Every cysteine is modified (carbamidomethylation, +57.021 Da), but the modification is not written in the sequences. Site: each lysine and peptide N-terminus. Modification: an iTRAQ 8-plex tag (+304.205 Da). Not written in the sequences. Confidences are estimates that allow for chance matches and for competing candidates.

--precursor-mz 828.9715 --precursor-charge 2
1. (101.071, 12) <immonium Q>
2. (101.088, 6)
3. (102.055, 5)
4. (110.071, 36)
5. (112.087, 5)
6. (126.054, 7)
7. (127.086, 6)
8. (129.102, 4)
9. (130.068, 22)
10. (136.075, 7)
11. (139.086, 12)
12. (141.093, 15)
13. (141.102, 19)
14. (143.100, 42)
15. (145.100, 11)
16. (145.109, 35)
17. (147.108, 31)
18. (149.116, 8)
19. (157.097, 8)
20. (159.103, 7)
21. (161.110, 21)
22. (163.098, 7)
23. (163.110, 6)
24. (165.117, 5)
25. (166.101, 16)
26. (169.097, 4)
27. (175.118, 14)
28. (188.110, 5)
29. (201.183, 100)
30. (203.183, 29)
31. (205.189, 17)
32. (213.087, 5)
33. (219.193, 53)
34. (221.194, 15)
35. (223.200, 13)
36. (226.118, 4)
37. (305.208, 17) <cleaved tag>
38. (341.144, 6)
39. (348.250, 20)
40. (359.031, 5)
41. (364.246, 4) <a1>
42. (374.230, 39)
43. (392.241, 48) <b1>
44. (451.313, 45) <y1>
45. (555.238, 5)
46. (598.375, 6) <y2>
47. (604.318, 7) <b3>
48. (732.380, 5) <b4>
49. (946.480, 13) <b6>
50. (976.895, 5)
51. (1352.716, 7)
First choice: SPDQVDIFK (99%)
Chemical formula: C61[13C]14H121N17[15N]2O22 | Mass error: -3.6 ppm | Intensity explained: 19% | Bonds covered: 6 of 8 | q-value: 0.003

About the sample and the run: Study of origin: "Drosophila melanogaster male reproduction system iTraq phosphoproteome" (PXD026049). This sample is of Drosophila melanogaster origin. The study asks how Wolbachia (wMel) infection changes the phosphoproteome of the male reproductive system of Drosophila melanogaster, in relation to spermatogenesis. Male reproductive systems from Wolbachia-infected flies and uninfected (Wolbachia-free) flies were compared in three biological replicates each using iTRAQ labelling and phosphopeptide enrichment. Proteolysis: trypsin. The mass spectrometer used was Q Exactive HF, with HCD as the fragmentation method.